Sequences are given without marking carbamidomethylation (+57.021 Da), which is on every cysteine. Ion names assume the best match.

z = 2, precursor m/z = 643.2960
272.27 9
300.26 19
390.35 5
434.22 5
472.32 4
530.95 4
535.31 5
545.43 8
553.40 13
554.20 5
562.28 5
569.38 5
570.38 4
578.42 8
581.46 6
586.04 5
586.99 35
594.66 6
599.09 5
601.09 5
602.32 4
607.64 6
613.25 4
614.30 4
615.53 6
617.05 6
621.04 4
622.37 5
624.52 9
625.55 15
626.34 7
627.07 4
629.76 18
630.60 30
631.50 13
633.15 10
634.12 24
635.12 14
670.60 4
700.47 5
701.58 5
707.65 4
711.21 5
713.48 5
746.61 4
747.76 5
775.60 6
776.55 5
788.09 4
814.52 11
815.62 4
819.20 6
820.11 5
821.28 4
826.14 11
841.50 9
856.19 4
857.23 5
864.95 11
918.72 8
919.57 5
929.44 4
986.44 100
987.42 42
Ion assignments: 390.35 y3+, 553.40 y4+, 700.47 y5+, 814.52 y6+, 929.44 y7+, 986.44 y8+, 586.99 y9++, 300.26 b2+, 472.32 b4+, 535.31 y4-H2O+, 569.38 b5-NH3+, 272.27 a2+, 815.62 y6+ 13C, 987.42 y8+ 13C
Assignment: LWGDNFYNEK
Est. probability: 99%
Lower-ranked matches: none
Elemental formula: C60H80N14O18
Error: -0.0 ppm
Share of listed intensity explained: 42%
Neutral mass: 1284.577 Da
Order not shown by the fragments: N8-K10

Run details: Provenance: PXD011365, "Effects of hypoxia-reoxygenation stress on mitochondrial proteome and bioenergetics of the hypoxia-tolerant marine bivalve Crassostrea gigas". Organism: Magallana gigas. Sample conditions: material: gill mitochondria; extract: phosphoprotein-enriched mitochondrial proteins. Digestion was done with trypsin. Fragments were measured at unit resolution, so match them within 0.5 m/z.